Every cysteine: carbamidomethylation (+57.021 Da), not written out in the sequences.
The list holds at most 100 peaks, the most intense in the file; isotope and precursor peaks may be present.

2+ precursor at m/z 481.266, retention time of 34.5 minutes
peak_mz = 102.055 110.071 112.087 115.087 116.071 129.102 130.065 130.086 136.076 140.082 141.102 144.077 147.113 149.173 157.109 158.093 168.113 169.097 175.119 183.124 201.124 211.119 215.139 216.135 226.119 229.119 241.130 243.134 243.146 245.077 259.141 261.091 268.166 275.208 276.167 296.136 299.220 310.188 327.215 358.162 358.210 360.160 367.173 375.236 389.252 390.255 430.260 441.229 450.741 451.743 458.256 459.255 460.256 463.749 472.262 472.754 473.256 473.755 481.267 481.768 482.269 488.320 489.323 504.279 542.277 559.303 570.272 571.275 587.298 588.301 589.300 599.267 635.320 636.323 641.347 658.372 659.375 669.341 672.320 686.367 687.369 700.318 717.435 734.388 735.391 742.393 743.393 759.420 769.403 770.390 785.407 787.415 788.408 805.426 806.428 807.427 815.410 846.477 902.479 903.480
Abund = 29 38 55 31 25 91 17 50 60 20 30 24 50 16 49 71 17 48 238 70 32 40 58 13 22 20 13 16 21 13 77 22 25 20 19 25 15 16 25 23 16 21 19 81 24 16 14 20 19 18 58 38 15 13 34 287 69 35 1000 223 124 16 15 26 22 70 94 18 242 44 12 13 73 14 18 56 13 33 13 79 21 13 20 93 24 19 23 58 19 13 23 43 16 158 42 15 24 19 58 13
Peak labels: 102.055 -> imm. E | 112.087 -> imm. R-NH3 | 157.109 -> y1-H2O+ | 158.093 -> y1-NH3+ | 175.119 -> y1+ | 201.124 -> internal VT | 211.119 -> b2-NH3+ | 229.119 -> internal EV | 259.141 -> y2-NH3+ | 261.091 -> internal ME | 276.167 -> y2+ | 299.220 -> a3+ | 310.188 -> b3-NH3+ | 327.215 -> b3+ | 358.210 -> y3-NH3+ | 360.160 -> internal VME | 375.236 -> y3+ | 430.260 -> a4+ | 441.229 -> b4-NH3+ | 458.256 -> b4+ | 459.255 -> b4+ isotope | 460.256 -> b4+ 2nd isotope | 472.262 -> p-H2O++ | 472.754 -> p-NH3++ | 473.256 -> p-NH3++ isotope | 473.755 -> p-NH3++ 2nd isotope | 481.267 -> p++ | 481.768 -> p++ isotope | 482.269 -> p++ 2nd isotope | 504.279 -> y4+ | 559.303 -> a5+ | 570.272 -> b5-NH3+ | 571.275 -> b5-NH3+ isotope | 587.298 -> b5+ | 588.301 -> b5+ isotope | 589.300 -> b5+ 2nd isotope | 635.320 -> y5+ | 636.323 -> y5+ isotope | 658.372 -> a6+ | 659.375 -> a6+ isotope | 669.341 -> b6-NH3+ | 686.367 -> b6+ | 687.369 -> b6+ isotope | 734.388 -> y6+ | 735.391 -> y6+ isotope | 759.420 -> a7+ | 769.403 -> b7-H2O+ | 770.390 -> b7-NH3+ | 787.415 -> b7+ | 805.426 -> y7+ | 806.428 -> y7+ isotope | 807.427 -> y7+ 2nd isotope
Best candidate: RAVMEVTR
Estimated probability: 99%
Mods: none
Theoretical neutral mass: 960.5175 Da
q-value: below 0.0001
Taxon: Fusobacterium nucleatum
Precursor neutral mass: 960.517 Da

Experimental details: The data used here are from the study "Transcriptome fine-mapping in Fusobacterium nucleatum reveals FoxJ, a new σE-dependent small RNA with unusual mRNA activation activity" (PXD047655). Sample species: Fusobacterium nucleatum subsp. nucleatum ATCC 23726. Sample conditions: strain: ATCC 23726; material: cells; genome: NZ_CP028109.1. Digested with trypsin. Spectra were recorded on Orbitrap Fusion using HCD fragmentation.